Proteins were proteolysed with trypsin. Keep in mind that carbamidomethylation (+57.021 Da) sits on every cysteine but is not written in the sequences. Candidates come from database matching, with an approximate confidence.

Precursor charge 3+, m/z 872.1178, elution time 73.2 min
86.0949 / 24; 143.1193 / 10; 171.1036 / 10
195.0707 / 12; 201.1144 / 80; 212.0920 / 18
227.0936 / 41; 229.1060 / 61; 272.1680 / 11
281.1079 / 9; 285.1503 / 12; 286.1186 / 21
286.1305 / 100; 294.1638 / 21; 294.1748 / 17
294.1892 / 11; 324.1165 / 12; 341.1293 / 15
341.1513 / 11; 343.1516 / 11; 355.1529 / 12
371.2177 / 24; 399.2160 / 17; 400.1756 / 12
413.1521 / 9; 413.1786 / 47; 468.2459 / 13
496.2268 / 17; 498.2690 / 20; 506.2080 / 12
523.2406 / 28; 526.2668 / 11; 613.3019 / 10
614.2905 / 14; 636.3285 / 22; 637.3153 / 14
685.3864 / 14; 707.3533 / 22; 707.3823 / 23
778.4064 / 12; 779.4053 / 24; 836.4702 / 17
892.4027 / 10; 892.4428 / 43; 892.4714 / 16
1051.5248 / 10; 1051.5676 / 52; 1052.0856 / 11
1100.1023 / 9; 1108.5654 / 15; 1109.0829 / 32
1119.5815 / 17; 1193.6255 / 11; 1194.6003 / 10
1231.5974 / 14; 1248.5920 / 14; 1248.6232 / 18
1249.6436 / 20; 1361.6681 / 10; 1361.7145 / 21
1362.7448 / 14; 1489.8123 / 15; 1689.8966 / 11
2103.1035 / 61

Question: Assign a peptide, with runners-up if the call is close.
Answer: DLGINPEWISKIENLNAALNDFK 95% or NLGINPEWISKIENLNAALNDFK as its M+1 isotope 5%
Different peptides fit this precursor.

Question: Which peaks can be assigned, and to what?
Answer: 86.0949 = immonium L/I | 399.2160 = b4 | 526.2668 = PEWI internal | 613.3019 = PEWIS internal | 636.3285 = y5 | 707.3823 = y6 | 778.4064 = y7 | 836.4702 = y15-18^2+ | 892.4428 = y8 | 1051.5676 = y18^2+ | 1108.5654 = y19^2+ | 1119.5815 = y10 | 1193.6255 = y21^2+ | 1231.5974 = y11-17 | 1248.6232 = y11 | 1361.7145 = y12 | 1489.8123 = y13 | 1689.8966 = y15

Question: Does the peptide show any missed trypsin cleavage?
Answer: The missed-cleavage count is 1, with no cut after K11.

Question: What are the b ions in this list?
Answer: b4.

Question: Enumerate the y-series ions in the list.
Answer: y5, y6, y7, y8, y10, y11, y12, y13, y15, y18, y19 and y21.